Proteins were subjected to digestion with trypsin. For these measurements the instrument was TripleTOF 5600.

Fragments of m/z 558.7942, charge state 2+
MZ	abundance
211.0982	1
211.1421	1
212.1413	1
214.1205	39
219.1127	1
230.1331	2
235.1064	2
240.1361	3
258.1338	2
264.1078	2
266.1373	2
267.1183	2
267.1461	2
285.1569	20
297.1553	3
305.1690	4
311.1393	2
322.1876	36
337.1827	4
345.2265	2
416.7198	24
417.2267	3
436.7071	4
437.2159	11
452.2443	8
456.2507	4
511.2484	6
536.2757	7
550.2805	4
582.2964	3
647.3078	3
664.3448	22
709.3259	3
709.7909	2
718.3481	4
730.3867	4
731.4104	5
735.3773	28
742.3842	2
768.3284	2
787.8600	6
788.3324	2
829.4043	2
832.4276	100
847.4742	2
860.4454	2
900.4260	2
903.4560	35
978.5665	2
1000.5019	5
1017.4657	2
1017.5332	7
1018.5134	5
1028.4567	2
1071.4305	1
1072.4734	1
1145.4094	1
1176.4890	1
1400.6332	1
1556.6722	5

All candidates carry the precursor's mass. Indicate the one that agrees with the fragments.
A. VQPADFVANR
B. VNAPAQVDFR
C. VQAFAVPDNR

Answer: B
Count the b and y ions that match: 1 for A, 11 for B and 0 for C.

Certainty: almost certain, 99%
Marked peaks: 214.1205 is b2, 240.1361 is internal APA, 267.1461 is b3-H2O, 285.1569 is b3, 297.1553 is internal PAQ, 322.1876 is y2, 416.7198 is y7^2+, 437.2159 is y3, 452.2443 is y8^2+, 511.2484 is internal PAQVD, 536.2757 is y4, 550.2805 is parent-NH3^2+, 647.3078 is y5-NH3, 664.3448 is y5, 718.3481 is y6-NH3, 735.3773 is y6, 832.4276 is y7, 903.4560 is y8, 1000.5019 is y9-NH3